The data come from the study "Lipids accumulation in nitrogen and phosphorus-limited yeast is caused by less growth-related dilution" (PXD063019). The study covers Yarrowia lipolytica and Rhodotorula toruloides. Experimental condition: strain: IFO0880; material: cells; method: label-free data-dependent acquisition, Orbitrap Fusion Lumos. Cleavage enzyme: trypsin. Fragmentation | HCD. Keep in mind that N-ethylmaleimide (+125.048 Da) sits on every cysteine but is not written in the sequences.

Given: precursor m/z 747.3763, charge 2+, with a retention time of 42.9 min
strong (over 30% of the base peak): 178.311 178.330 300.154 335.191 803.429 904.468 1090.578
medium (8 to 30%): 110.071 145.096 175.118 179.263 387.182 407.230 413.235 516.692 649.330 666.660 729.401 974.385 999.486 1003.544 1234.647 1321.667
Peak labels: 145.096 a2, 175.118 y1, 803.429 y7, 904.468 y8, 1003.544 y9, 1090.578 y10, 1234.647 y12, 1321.667 y13
Leading candidate: TASGSSVTDSLLAER (very strong)
Mods: none
Molecular formula: C60H104N18O26
Calculated mass: 1492.7369 Da
Mass error: +0.8 ppm
Intensity explained: 42%
Backbone bonds with an ion: 7 of 14
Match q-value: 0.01
Neutral mass: 1492.738 Da